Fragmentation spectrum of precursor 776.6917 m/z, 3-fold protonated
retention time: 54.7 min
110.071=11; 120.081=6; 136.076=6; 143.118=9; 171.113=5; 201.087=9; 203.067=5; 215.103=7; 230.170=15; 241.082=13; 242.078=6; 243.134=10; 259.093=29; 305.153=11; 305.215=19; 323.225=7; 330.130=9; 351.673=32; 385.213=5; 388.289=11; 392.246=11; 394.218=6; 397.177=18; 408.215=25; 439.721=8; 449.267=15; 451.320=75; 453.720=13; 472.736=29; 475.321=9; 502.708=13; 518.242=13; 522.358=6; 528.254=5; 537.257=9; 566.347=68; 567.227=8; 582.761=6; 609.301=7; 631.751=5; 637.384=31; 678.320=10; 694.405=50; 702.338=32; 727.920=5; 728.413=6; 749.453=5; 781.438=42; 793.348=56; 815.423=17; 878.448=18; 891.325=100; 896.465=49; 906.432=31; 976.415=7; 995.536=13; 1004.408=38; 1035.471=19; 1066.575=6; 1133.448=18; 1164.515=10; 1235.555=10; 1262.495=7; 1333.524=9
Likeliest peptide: [+304.2071]-SGC[+57.0215]S[+79.9663]DLEEAVDSGADK[+304.2071] (prob. 99%)
PTMs: a TMTpro tag on the N-terminus, carbamidomethylation on C3, phosphorylation on S4 and a TMTpro tag on K16
Formula: C79[13C]14H153N20[15N]4O40PS
Calculated monoisotopic mass: 2327.0485 Da
Precursor mass error: +2.0 ppm
Matched intensity: 70%
Backbone bonds with an ion: 14 of 15
Protein: Golgi-specific brefeldin A-resistance guanine nucleotide exchange factor 1 (GBF1, Q92538)
Taxon: Homo sapiens
Measured neutral mass: 2327.053 Da
Residues whose order the peaks leave open: S4-D5
Peak assignments: 451.320 y(1), 566.347 y(2), 637.384 y(3), 694.405 y(4), 781.438 y(5), 896.465 y(6), 995.536 y(7), 1066.575 y(8), 392.246 b(1), 449.267 b(2), 609.301 b(3), 891.325 b(5), 1004.408 b(6), 1133.448 b(7), 1262.495 b(8), 1333.524 b(9), 878.448 y(6)-H2O, 678.320 b(4)-H3PO4, 793.348 b(5)-H3PO4, 906.432 b(6)-H3PO4, 1035.471 b(7)-H3PO4, 1164.515 b(8)-H3PO4, 1235.555 b(9)-H3PO4, 976.415 a(6), 143.118 int AV-CO, 171.113 int AV, 201.087 int EA, 203.067 int DS, 215.103 int VD, 241.082 int EE-H2O, 243.134 int LE, 259.093 int EE, 330.130 int EEA, 305.215 tag ion

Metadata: Organism: Homo sapiens. Sample conditions: strain: HEC-50B; material: cells; time: 12 days culture; extract: phosphopeptides (Fe-NTA enrichment); mixed conditions: wild type and MAPK14 knockout, 2D monolayer and 3D spheroid; fraction: 3. The digestion used trypsin. The fragmentation method was HCD, and the measurements were made on Orbitrap Exploris 480.